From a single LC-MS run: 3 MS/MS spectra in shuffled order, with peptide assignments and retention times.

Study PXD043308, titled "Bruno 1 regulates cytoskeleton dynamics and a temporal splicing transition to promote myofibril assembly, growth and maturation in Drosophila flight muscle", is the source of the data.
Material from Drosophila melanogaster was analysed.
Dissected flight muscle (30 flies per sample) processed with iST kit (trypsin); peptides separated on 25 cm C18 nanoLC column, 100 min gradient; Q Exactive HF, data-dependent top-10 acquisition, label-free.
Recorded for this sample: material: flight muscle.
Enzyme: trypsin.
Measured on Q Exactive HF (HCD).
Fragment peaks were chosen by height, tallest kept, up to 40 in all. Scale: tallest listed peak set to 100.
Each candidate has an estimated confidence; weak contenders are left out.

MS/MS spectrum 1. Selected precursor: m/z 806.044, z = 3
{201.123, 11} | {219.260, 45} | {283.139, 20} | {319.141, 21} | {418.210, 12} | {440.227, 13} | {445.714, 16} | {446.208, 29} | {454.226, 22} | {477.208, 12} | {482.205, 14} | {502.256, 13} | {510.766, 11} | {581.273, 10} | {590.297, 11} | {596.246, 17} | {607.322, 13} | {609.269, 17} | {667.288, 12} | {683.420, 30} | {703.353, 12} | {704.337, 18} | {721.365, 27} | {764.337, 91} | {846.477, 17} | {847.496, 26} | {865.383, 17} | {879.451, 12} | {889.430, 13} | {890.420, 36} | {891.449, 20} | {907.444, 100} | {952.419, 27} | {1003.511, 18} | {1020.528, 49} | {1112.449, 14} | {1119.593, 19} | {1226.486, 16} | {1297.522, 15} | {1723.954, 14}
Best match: QLHDINWIVANC[+57.0215]STPANYYH [0.99]
Assignments: int(PAN) 283.14 | y2 319.14 | b7-NH3++ 445.71 | int(PANY) 446.21 | b7++ 454.23 | b4-NH3 477.21 | y3 482.21 | b8-NH3++ 502.26 | b8++ 510.77 | b5-NH3 590.30 | y4 596.25 | b5 607.32 | int(PANYY) 609.27 | y5 667.29 | b6-H2O 703.35 | b6-NH3 704.34 | b6 721.37 | y6 764.34 | y7 865.38 | a7 879.45 | b7-H2O 889.43 | b7-NH3 890.42 | b7 907.44 | y8 952.42 | b8-NH3 1003.51 | b8 1020.53 | y9 1112.45 | b9 1119.59 | y10 1226.49 | y11 1297.52
Retention time: 60.7 min

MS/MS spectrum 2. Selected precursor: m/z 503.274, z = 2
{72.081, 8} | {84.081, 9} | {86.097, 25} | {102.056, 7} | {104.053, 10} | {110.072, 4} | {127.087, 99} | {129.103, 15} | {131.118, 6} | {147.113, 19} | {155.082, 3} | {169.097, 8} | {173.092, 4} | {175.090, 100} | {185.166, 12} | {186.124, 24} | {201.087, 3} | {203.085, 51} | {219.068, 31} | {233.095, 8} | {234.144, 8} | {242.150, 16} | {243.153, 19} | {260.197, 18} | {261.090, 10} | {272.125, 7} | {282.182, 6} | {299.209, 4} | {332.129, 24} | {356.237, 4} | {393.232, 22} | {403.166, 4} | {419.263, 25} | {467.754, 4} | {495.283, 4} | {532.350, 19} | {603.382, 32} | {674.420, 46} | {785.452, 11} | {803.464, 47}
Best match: AMEAALK[+57.0215]SK [0.90]
Assignments: imm K-NH3 84.08 | imm L/I 86.10 | imm E 102.06 | imm M 104.05 | y1-H2O 129.10 | y1 147.11 | int(EA-CO) 173.09 | a2 175.09 | int(EA) 201.09 | b2 203.09 | int(ME-CO) 233.10 | y2 234.14 | int(ME) 261.09 | int(EAA) 272.13 | int(LK[+57.0215]) 299.21 | b3 332.13 | y7-H2O++ 393.23 | b4 403.17 | y3 419.26 | y8++ 467.75 | y4 532.35 | y5 603.38 | y6 674.42 | y7-H2O 785.45 | y7 803.46
Retention time: 20.1 min

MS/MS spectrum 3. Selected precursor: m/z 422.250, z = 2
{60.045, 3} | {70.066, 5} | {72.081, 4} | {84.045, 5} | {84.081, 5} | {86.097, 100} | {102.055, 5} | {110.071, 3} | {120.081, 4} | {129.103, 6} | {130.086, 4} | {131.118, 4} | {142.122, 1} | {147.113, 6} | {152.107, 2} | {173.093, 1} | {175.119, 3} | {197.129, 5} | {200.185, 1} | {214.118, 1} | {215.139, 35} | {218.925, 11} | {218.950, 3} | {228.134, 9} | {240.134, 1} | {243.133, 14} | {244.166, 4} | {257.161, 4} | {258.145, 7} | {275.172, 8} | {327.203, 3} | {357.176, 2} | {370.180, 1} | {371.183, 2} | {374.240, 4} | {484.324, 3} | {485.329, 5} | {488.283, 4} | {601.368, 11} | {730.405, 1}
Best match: LELNVQK [0.99]
Assignments: imm V 72.08 | imm E-H2O 84.05 | imm K-NH3 84.08 | imm L/I 86.10 | imm E 102.06 | y1-H2O 129.10 | y1-NH3 130.09 | y1 147.11 | int(NV) 214.12 | a2 215.14 | int(LN) 228.13 | b2 243.13 | y2-H2O 257.16 | y2-NH3 258.15 | y2 275.17 | int(LNV) 327.20 | int(ELN) 357.18 | y3 374.24 | y4 488.28 | y5 601.37 | y6 730.41
Retention time: 37.6 min